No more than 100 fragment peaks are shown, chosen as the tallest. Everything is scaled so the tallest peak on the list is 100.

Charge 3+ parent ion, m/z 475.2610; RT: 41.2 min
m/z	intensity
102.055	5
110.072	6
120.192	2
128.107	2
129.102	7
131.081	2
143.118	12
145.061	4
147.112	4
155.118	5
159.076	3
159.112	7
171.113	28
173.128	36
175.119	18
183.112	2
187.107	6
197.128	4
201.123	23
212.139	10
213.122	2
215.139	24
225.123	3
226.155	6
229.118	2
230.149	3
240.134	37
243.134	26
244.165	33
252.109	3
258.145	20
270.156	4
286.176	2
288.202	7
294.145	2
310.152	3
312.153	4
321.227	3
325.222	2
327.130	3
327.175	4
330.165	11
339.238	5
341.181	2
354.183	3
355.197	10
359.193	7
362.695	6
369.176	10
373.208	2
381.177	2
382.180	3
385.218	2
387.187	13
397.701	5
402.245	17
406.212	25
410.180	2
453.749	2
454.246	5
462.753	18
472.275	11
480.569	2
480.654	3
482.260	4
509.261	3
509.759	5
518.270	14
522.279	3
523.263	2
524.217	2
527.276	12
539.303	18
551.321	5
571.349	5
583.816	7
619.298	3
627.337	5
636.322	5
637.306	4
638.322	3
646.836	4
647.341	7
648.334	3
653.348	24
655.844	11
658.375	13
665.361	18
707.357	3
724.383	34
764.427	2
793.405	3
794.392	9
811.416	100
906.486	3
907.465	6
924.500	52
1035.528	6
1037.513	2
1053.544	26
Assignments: 102.055 [immonium E] | 110.072 [immonium H] | 131.081 [int SA-CO] | 143.118 [a2] | 145.061 [int GS] | 159.076 [int SA] | 171.113 [b2] | 173.128 [int SL-CO] | 175.119 [y1] | 183.112 [int SL-H2O] | 201.123 [int SL] | 215.139 [int LE-CO] | 225.123 [int LE-H2O] | 230.149 [a3] | 240.134 [b3-H2O] | 243.134 [int LE] | 252.109 [int NH] | 258.145 [b3] | 270.156 [y4^2] | 288.202 [y2] | 312.153 [int SLE-H2O] | 327.175 [y5^2] | 330.165 [int SLE] | 354.183 [y6-NH3^2] | 362.695 [y6^2] | 385.218 [y3-NH3] | 387.187 [int GSLE] | 397.701 [y7-NH3^2] | 402.245 [y3] | 406.212 [y7^2] | 410.180 [int SANH] | 453.749 [y8-H2O^2] | 462.753 [y8^2] | 482.260 [b5-H2O] | 518.270 [y9-H2O^2] | 522.279 [y4-NH3] | 527.276 [y9^2] | 539.303 [y4] | 583.816 [y10^2] | 627.337 [y11^2] | 636.322 [y5-NH3] | 646.836 [y12-H2O^2] | 653.348 [y5] | 655.844 [y12^2] | 707.357 [y6-NH3] | 724.383 [y6] | 793.405 [y7-H2O] | 794.392 [y7-NH3] | 811.416 [y7] | 906.486 [y8-H2O] | 907.465 [y8-NH3] | 924.500 [y8] | 1035.528 [y9-H2O] | 1053.544 [y9]
Rank 1: IGSLELSANHNIR
Estimated probability: 99%
PTMs: none; Elemental formula: C60H102N20O20; Calculated monoisotopic mass: 1422.7579 Da; Mass error: +2.3 ppm; Share of listed intensity explained: 75%; Bonds covered: 12 of 12; Specificity: one end was not made by the enzyme; Order not shown by the fragments: none

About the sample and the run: Species: Drosophila melanogaster. Enzyme: trypsin. Instrument and fragmentation method: Q Exactive, HCD.